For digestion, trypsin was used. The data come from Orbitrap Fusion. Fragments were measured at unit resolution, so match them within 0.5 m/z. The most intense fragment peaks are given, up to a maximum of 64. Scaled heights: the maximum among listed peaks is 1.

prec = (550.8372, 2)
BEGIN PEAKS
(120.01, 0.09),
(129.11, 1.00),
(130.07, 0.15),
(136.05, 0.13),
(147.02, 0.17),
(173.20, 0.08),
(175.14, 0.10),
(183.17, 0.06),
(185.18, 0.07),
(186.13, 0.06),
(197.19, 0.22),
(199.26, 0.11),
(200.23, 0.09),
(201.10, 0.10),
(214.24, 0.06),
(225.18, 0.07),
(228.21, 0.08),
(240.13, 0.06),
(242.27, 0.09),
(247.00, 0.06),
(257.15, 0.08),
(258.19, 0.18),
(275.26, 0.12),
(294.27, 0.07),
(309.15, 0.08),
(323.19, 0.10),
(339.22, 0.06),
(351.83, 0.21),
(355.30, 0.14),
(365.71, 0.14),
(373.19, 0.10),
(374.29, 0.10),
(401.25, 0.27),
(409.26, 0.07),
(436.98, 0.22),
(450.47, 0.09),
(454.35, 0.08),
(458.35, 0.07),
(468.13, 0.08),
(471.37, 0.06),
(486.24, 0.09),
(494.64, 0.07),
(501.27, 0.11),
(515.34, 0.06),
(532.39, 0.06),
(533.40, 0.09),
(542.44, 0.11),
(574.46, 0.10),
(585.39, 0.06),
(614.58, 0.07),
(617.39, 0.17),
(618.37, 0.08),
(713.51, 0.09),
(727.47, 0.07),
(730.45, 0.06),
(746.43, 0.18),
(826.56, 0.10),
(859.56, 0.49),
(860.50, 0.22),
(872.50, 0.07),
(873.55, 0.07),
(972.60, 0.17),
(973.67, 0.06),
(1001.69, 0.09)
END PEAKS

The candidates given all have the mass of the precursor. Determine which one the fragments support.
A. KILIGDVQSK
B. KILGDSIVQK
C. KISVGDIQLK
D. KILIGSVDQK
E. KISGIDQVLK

B, i.e. KILGDSIVQK.

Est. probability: 0.99
Fragment assignments:
129.11 → y(1)-H2O
859.56 → y(8)
860.50 → y(8) iso1
746.43 → y(7)
258.19 → y(2)-NH3
147.02 → y(1)
972.60 → y(9)
355.30 → b(3)
275.26 → y(2)
826.56 → b(8)
374.29 → y(3)
574.46 → y(5)
242.27 → b(2)
257.15 → y(2)-H2O
727.47 → b(7)
225.18 → b(2)-NH3
214.24 → a(2)
973.67 → y(9) iso1